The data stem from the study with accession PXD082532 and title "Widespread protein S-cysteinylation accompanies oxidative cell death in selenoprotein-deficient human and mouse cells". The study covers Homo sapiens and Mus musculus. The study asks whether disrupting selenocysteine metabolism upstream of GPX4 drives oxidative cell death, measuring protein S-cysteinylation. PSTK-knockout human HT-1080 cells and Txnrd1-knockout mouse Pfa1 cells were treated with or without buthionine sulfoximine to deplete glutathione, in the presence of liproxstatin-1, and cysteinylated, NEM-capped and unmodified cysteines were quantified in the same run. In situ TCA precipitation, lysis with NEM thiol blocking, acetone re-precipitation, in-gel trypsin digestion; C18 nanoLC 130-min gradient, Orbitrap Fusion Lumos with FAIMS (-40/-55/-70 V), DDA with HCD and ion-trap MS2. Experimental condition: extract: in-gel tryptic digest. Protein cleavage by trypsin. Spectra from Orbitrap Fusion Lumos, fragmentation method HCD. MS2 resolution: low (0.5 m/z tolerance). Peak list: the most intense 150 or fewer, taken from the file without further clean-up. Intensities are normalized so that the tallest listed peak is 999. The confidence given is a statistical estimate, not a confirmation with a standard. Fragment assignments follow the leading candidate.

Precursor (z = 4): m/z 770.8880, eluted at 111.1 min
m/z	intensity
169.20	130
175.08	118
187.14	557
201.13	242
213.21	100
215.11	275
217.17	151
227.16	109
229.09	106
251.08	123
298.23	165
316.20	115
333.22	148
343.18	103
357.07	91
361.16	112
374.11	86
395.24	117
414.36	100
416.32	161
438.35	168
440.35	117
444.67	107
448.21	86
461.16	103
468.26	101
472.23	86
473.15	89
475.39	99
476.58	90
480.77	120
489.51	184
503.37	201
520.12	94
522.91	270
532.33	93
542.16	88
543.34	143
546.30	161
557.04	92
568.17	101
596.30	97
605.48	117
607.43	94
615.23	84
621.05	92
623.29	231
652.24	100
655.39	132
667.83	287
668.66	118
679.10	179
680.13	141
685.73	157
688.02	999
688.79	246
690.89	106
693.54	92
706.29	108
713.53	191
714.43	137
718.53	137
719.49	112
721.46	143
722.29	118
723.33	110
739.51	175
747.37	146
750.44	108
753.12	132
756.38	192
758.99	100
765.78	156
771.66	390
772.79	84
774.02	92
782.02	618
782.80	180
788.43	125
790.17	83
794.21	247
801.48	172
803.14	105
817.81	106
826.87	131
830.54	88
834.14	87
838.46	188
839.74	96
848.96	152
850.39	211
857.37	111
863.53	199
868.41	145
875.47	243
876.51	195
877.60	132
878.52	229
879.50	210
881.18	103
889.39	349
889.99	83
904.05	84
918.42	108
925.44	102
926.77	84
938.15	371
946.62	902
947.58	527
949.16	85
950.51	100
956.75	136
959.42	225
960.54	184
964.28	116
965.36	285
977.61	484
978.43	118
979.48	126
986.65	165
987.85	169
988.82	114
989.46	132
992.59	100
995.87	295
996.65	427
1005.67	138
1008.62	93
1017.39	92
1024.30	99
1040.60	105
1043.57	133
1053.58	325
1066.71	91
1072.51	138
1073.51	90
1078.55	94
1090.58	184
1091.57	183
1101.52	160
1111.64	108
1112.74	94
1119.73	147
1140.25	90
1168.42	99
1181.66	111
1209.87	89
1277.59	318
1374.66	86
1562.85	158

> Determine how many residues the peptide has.
25 residues in total.

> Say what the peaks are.
y1 +R: 175.08
y3 +QL: 416.32
y6 +DKE: 788.43
y7 +S: 875.47
y9 +ML: 1119.73
y12 +C[Nethylmaleimide]TN: 1562.85
y12++: 782.02
y13++ +L: 838.46
y15++ +DT: 946.62
b3 +VKE: 357.07
b6 +YQV: 747.37
b8 +ET: 977.61
b9 +I: 1090.58
y14++ or b22+++: 889.39
b8 iso1: 978.43

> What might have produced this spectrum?
VKEYQVETIVDTLC[Nethylmaleimide]TNMLSDKEQLR (prob. 0.98)

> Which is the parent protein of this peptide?
Cullin-associated NEDD8-dissociated protein 1 (CAND1, Q86VP6, Homo sapiens), residues 79 to 103 (not unique: other genes encoding it, 1).

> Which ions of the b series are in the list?
b3, b6, b8 and b9.